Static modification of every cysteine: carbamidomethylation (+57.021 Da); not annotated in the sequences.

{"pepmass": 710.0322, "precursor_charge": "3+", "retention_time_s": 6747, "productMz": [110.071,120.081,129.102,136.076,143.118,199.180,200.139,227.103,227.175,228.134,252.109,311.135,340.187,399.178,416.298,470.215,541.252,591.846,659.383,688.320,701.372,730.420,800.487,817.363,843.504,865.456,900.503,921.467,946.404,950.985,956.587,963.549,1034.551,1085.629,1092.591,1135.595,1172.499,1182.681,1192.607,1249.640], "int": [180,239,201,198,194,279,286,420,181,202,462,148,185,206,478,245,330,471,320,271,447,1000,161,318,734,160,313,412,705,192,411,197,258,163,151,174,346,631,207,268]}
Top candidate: GGHFAAFEEPELLAQDIRK
Match probability: 0.99
Mods: none | Error: -0.1 ppm | Cleavages seen: 13 of 18 | From protein: Epoxide hydrolase 1 (EPHX1, P07099) | Protein positions: 429-447 | Taxon: Homo sapiens | Measured neutral mass: 2127.075 Da | Order not fixed by the main ion series: G1-H3, Q15-D16, I17-K19
Fragment matches: 110.071 is Imm-H | 120.081 is Imm-F | 129.102 is y1-H2O | 199.180 is int. LL-CO | 200.139 is y3-NH3²⁺ | 227.103 is int. EP | 227.175 is int. LL | 252.109 is b3 | 340.187 is int. PEL | 399.178 is b4 | 416.298 is y3 | 470.215 is b5 | 541.252 is b6 | 591.846 is y10²⁺ | 659.383 is y5 | 688.320 is b7 | 730.420 is y6 | 817.363 is b8 | 843.504 is y7 | 865.456 is y15²⁺ | 946.404 is b9 | 956.587 is y8 | 1085.629 is y9 | 1172.499 is b11 | 1182.681 is y10
Probable co-eluting peptide: AVNTLNEALEFAK (2+), giving 921.467 is y8 | 1034.551 is y9 | 1135.595 is y10 | 1249.640 is y11

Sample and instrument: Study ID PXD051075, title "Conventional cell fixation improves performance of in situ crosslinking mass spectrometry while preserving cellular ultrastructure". Organisms in this study: Escherichia coli and Homo sapiens. The sample: strain: A549; material: cells; treatment: no fixation; dose: 1 mM labeling reagent; time: 30 min labeling; medium: Ham's F-12K with 10% FBS. Proteins were subjected to digestion with trypsin. Mass spectrometer: Orbitrap Eclipse. Fragmentation method: HCD.